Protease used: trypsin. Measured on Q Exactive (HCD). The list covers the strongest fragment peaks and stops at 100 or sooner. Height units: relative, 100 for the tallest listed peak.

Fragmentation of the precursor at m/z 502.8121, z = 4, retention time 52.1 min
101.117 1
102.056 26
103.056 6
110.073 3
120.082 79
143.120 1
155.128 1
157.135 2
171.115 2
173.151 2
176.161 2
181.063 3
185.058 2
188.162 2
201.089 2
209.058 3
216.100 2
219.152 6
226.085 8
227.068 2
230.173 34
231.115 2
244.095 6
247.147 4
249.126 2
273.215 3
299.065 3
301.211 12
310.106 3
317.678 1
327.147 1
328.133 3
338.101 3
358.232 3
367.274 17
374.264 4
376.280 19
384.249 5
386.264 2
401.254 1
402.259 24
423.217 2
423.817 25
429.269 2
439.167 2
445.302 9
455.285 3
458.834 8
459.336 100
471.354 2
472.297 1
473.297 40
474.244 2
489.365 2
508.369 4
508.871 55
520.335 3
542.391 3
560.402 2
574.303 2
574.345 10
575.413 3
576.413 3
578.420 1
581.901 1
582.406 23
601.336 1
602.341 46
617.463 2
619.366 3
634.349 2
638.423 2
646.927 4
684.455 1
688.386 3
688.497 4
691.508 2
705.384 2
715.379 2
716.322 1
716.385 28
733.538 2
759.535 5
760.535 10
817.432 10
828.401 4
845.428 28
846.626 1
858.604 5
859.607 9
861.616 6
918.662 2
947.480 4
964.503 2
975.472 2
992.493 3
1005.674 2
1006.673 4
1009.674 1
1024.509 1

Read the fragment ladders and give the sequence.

Neutral precursor mass: 2007.219 Da, from m/z 502.8121 at charge 4+.

y series, C-terminal end first, starting from the mass of water plus a proton (19.018):
y1 376.280: +357.262 = K(+229.16)
y2 733.538: +357.258 = K(+229.16)
y3 846.626: +113.088 = L/I
Going from the last y ion to the whole peptide (MH+): 1161.60 = a stretch that the mass alone does not identify

In the b series, reading runs from the N-terminus and begins at a proton (1.007):
b1 301.211: +300.204 = A with the terminal +229.16
b2 402.259: +101.048 = T
b3 473.297: +71.038 = A
b4 602.341: +129.044 = E
b5 716.385: +114.044 = N
b6 845.428: +129.043 = E
b7 992.493: +147.065 = F

From b 992.493, y 846.626 and the neutral mass: 170.11 = tentatively A + V, or G + L/I, order unknown

Together the steps give [+229.1629]-ATAENEF<170.11>LK[+229.1629]K[+229.1629], with each open stretch written as its mass. Any L could be I.

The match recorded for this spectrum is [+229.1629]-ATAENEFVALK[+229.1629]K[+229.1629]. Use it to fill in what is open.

Gap 170.11 -> VA (170.106)
Calculated mass 2007.197 Da; observed 2007.219 Da.

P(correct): 99%
Ion assignments:
E immonium	102.056
F immonium	120.082
int(VA-CO)	143.120
int(VA)	171.115
int(AE)	201.089
int(EN-CO)	216.100
int(FV-CO)	219.152
int(EN-H2O)	226.085
cleaved tag	230.173
int(EN)	244.095
int(FV)	247.147
a1	273.215
b1	301.211
y2^2	367.274
a2	374.264
y1	376.280
b2-H2O	384.249
b2	402.259
y3^2	423.817
a3	445.302
b3-H2O	455.285
y4^2	459.336
int(LK[+229.1629])	471.354
b3	473.297
y5^2	508.871
int(ALK[+229.1629])	542.391
a4	574.345
y6^2	582.406
b4	602.341
y7^2	646.927
a5	688.386
b5	716.385
y2	733.538
a6	817.432
b6-NH3	828.401
b6	845.428
y3	846.626
a7	964.503
b7-NH3	975.472
b7	992.493